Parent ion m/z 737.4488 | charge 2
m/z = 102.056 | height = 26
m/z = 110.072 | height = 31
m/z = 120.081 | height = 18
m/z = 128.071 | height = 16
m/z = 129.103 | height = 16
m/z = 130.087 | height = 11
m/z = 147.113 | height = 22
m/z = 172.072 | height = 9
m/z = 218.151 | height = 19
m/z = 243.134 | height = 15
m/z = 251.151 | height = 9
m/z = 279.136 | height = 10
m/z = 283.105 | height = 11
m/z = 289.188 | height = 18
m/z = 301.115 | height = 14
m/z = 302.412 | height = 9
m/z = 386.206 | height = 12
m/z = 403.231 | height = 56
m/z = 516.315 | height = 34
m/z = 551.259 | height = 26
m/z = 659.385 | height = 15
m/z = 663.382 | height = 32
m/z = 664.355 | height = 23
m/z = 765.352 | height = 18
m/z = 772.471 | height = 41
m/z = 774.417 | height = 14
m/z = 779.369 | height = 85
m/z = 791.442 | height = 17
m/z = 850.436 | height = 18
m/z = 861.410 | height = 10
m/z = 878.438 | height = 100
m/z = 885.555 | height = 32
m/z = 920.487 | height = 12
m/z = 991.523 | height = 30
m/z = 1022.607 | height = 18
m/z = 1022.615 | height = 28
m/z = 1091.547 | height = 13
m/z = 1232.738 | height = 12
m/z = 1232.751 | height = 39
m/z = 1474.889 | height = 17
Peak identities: 772.471 y7, 1232.751 y11, 885.555 y8, 110.072 Imm-H, 1022.607 y9, 659.385 y6
Rank 1: AGLPLHLIQVSGLR
Chance of being right: 0.90
Error: +0.2 ppm; Backbone bonds with an ion: 5 of 13; Order not shown by the fragments: A1-L3, P4-L5, Q9-R14

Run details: Proteolysis: trypsin. Instrument of acquisition: Orbitrap Fusion. Multiply charged fragments may be listed at their singly charged m/z, since the data were charge-deconvoluted.